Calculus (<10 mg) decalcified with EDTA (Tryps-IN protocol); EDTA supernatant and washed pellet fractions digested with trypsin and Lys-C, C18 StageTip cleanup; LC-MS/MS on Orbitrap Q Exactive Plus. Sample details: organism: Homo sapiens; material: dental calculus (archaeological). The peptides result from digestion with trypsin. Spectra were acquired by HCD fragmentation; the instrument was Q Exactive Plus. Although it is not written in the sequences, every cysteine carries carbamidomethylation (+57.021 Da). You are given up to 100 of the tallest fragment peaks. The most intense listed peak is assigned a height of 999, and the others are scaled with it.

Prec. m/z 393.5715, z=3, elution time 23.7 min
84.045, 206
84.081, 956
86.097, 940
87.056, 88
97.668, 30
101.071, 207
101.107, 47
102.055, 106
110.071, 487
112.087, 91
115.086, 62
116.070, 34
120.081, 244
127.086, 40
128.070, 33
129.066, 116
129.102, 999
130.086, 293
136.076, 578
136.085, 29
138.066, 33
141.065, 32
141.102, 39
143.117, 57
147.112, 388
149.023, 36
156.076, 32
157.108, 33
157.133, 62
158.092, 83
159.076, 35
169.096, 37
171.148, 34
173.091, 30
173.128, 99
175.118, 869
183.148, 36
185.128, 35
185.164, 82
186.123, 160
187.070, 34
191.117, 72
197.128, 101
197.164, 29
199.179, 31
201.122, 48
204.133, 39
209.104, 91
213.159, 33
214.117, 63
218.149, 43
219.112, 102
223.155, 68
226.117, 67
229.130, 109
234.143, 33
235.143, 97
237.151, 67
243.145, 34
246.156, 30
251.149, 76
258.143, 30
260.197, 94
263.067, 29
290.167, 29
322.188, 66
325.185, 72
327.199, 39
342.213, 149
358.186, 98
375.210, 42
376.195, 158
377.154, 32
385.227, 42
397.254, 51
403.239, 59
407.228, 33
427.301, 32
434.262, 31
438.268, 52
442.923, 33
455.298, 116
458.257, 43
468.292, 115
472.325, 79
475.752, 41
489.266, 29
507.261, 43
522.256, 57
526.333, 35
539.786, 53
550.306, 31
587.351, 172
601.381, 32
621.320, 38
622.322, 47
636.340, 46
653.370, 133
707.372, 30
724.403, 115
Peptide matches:
  KNVLAGQAHIK | confident, 99%
Mods: none; Chemical formula: C52H91N17O14; Calculated monoisotopic mass: 1177.6931 Da; Intensity explained: 51%; Backbone bonds with an ion: 8 of 10; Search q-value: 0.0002; Precursor neutral mass: 1177.693 Da; Order not shown by the fragments: K1-N2, G6-Q7
Peak annotations: y1 = 147.112, y2 = 260.197, y3 = 397.254, y4 = 468.292, y6 = 653.370, y7 = 724.403, b2 = 243.145, b3 = 342.213, b4 = 455.298, b5 = 526.333, y1-H2O = 129.102, y1-NH3 = 130.086, y5-NH3^2 = 290.167, y6-NH3 = 636.340, b2-NH3 = 226.117, b3-NH3 = 325.185, b4-NH3 = 438.268, a1 = 101.107, a4 = 427.301, internal AHI = 322.188, internal NVL = 327.199, imm. Q-NH3 = 84.045, imm. K-NH3 = 84.081, imm. L/I = 86.097, imm. N = 87.056, imm. Q = 101.071, imm. H = 110.071